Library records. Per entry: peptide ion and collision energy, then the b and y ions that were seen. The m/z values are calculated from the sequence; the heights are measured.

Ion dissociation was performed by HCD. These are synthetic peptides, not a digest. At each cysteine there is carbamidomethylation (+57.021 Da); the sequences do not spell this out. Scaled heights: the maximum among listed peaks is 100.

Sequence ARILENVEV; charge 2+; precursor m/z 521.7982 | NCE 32
118.086 = 19 y1;
247.129 = 5 y2;
292.182 = 2 b5++;
341.230 = 3 b3;
349.203 = 6 b6++;
398.737 = 5 b7++;
454.314 = 12 b4;
583.356 = 22 b5;
697.399 = 100 b6;
796.468 = 55 b7;
925.510 = 32 b8

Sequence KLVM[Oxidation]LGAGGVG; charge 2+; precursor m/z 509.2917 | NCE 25
175.108 = 10 y2;
232.129 = 2 y3;
289.151 = 2 y4;
341.255 = 4 b3;
360.188 = 1 y5;
365.220 = 1 b7++;
393.731 = 8 b8++;
417.209 = 3 y6;
422.241 = 26 b9++;
471.776 = 13 b10++;
488.290 = 3 b4;
530.293 = 4 y7;
601.374 = 5 b5;
658.396 = 3 b6;
677.329 = 2 y8;
729.433 = 8 b7;
786.454 = 8 b8;
843.476 = 100 b9;
942.544 = 2 b10

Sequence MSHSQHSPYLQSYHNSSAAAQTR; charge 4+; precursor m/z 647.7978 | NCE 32
175.119 = 13 y1;
219.080 = 7 b2;
276.167 = 10 y2;
354.648 = 35 b6++;
356.139 = 7 b3;
398.164 = 48 b7++;
404.225 = 8 y3;
443.171 = 4 b4;
446.690 = 7 b8++;
475.262 = 15 y4;
521.755 = 19 y10++;
528.222 = 13 b9++;
546.299 = 35 y5;
561.916 = 4 b14+++;
571.229 = 10 b5;
584.764 = 11 b10++;
598.624 = 16 y16+++;
599.930 = 6 b15+++;
603.286 = 6 y11++;
617.337 = 23 y6;
628.941 = 4 b16+++;
646.803 = 19 y12++;
648.793 = 7 b11++;
673.321 = 4 y18+++;
692.309 = 6 b12++;
704.369 = 27 y7;
708.288 = 11 b6;
710.832 = 16 y13++;
745.018 = 10 y20+++;
767.374 = 37 y14++;
790.704 = 6 y21+++;
791.401 = 54 y8;
795.320 = 23 b7;
819.715 = 12 y22+++;
848.906 = 30 y15++;
897.432 = 100 y16++;
905.444 = 54 y9;
940.948 = 14 y17++;
1042.502 = 19 y10;
1168.520 = 5 b10;
1205.566 = 9 y11;
1292.598 = 12 y12

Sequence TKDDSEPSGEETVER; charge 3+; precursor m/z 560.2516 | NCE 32
175.119 = 34 y1;
202.119 = 2 y3++;
230.150 = 18 b2;
252.642 = 5 y4++;
304.162 = 37 y2;
338.643 = 6 b6++;
345.177 = 7 b3;
387.169 = 9 b7++;
403.230 = 39 y3;
430.685 = 2 b8++;
459.196 = 3 b9++;
460.204 = 13 b4;
502.238 = 91 y9++;
504.278 = 90 y4;
523.717 = 3 b10++;
547.236 = 11 b5;
588.239 = 1 b11++;
633.320 = 100 y5;
676.278 = 87 b6;
762.363 = 28 y6;
773.331 = 2 b7;
789.350 = 1 y14++;
819.384 = 84 y7;
860.363 = 9 b8;
906.416 = 70 y8;
917.385 = 19 b9;
1003.469 = 24 y9;
1046.427 = 8 b10;
1175.470 = 2 b11

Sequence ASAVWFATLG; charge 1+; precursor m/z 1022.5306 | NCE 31
159.076 = 9 b2;
189.123 = 12 y2;
230.114 = 26 b3;
329.182 = 100 b4;
508.277 = 10 y5;
515.261 = 87 b5;
662.330 = 71 b6;
694.356 = 11 y6;
733.367 = 35 b7

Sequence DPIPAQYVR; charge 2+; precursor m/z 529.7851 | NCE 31
175.119 = 5 y1;
213.087 = 23 b2;
326.171 = 11 b3;
367.203 = 21 y6++;
423.745 = 2 y7++;
437.251 = 1 y3;
565.309 = 3 y4;
636.346 = 5 y5;
733.399 = 100 y6;
846.483 = 4 y7

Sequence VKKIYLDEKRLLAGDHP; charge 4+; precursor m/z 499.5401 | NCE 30
116.071 = 100 y1;
228.171 = 19 b2;
253.130 = 11 y2;
356.266 = 8 b3;
379.212 = 30 y10+++;
430.766 = 8 b7++;
495.287 = 19 b8++;
496.215 = 8 y5;
503.793 = 19 y9++;
509.604 = 8 y13+++;
547.298 = 16 y14+++;
568.315 = 38 y10++;
581.677 = 14 b15+++;
589.997 = 100 y15+++;
625.828 = 54 y11++;
627.363 = 43 b16+++;
632.695 = 59 y16+++;
682.370 = 16 y12++;
763.902 = 43 y13++;
820.444 = 22 y14++;
860.524 = 16 b7;
872.012 = 35 b15++

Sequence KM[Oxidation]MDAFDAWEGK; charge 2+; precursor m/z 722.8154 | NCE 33
147.113 = 31 y1;
204.134 = 100 y2;
276.138 = 9 b2;
333.177 = 40 y3;
407.178 = 4 b3;
519.256 = 26 y4;
522.205 = 10 b4;
590.293 = 34 y5;
593.242 = 6 b5;
705.320 = 19 y6;
740.311 = 6 b6;
852.389 = 18 y7;
855.338 = 17 b7;
923.426 = 18 y8;
926.375 = 21 b8;
1038.453 = 22 y9;
1112.454 = 14 b9;
1169.493 = 21 y10;
1241.497 = 9 b10;
1298.518 = 4 b11;
1316.529 = 18 y11

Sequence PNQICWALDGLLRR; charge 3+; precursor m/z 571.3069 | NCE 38
175.119 = 56 y1;
212.103 = 49 b2;
307.708 = 100 y5++;
331.220 = 3 y2;
340.162 = 36 b3;
365.222 = 5 y6++;
421.764 = 9 y7++;
444.304 = 4 y3;
453.246 = 6 b4;
457.283 = 19 y8++;
550.322 = 38 y9++;
613.276 = 3 b5;
614.410 = 78 y5;
630.338 = 88 y10++;
686.880 = 52 y11++;
729.437 = 9 y6;
750.909 = 30 y12++;
807.930 = 64 y13++;
842.521 = 5 y7;
913.558 = 4 y8;
1099.637 = 3 y9;
1259.668 = 3 y10

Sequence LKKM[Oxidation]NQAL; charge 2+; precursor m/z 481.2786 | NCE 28
132.102 = 28 y1;
203.139 = 39 y2;
242.186 = 33 b2;
331.198 = 9 y3;
370.281 = 5 b3;
380.213 = 30 b6++;
415.731 = 93 b7++;
424.737 = 100 y7++;
517.317 = 10 b4;
592.276 = 6 y5;
631.360 = 8 b5;
720.371 = 97 y6;
759.418 = 21 b6;
830.455 = 25 b7;
848.466 = 31 y7

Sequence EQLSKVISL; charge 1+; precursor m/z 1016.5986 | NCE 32
258.108 = 48 b2;
371.193 = 28 b3;
458.225 = 20 b4;
559.381 = 14 y5;
586.320 = 18 b5;
646.413 = 12 y6;
685.388 = 100 b6;
798.472 = 49 b7;
885.504 = 10 b8

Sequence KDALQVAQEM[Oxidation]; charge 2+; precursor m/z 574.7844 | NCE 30
166.053 = 100 y1;
244.129 = 15 b2;
278.658 = 2 b5++;
295.096 = 58 y2;
315.166 = 11 b3;
328.192 = 2 b6++;
363.711 = 5 b7++;
423.154 = 21 y3;
427.740 = 1 b8++;
492.261 = 3 b9++;
494.192 = 33 y4;
556.309 = 27 b5;
593.260 = 14 y5;
655.377 = 49 b6;
721.319 = 4 y6;
726.414 = 28 b7;
854.473 = 25 b8;
983.516 = 18 b9

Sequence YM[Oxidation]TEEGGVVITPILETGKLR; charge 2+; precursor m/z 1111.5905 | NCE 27
175.119 = 10 y1;
311.106 = 16 b2;
412.154 = 9 b3;
541.196 = 8 b4;
574.367 = 12 y5;
670.239 = 11 b5;
703.410 = 14 y6;
816.494 = 10 y7;
883.350 = 18 b8;
956.541 = 11 y18++;
982.419 = 15 b9;
1026.631 = 96 y9;
1095.503 = 13 b10;
1127.678 = 100 y10;
1196.550 = 11 b11;
1240.762 = 86 y11;
1339.831 = 99 y12;
1438.899 = 14 y13;
1495.921 = 17 y14;
1552.942 = 42 y15;
1681.985 = 19 y16